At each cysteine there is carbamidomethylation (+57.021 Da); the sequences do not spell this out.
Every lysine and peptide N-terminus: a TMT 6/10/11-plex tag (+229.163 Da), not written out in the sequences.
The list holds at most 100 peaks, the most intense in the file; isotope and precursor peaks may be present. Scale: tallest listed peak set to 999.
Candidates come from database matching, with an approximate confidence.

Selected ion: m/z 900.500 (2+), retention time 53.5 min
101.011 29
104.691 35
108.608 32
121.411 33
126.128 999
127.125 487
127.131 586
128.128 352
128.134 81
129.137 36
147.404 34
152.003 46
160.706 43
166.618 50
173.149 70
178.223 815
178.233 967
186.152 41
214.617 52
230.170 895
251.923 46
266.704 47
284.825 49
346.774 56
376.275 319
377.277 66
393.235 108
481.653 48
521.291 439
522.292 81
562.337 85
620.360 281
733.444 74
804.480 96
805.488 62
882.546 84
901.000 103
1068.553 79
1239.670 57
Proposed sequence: YQVLAFATDADK (0.99)
Calculated monoisotopic mass: 1798.9871 Da; Explained intensity: 64%; From protein: Bardet-Biedl syndrome 9 (Bbs9, A0A1B0GWY0); Position in protein: 245-256; Protein's organism: Rattus norvegicus; Neutral mass: 1798.985 Da; Residues the ladder does not order: F6-D9, A10-D11
Peak identities: 126.128 = reporter ion, 230.170 = intact tag, 127.131 = reporter ion, 127.125 = reporter ion, 521.291 = b2, 128.128 = reporter ion, 376.275 = y1, 620.360 = b3, 393.235 = b1, 804.480 = b5, 562.337 = y3, 522.292 = b2 13C, 128.134 = reporter ion, 733.444 = b4, 377.277 = y1 13C, 805.488 = b5 13C, 129.137 = reporter ion

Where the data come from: In terms of species, the sample is from Rattus norvegicus. Digestion protease: trypsin. How were the spectra acquired? On Q Exactive, using HCD.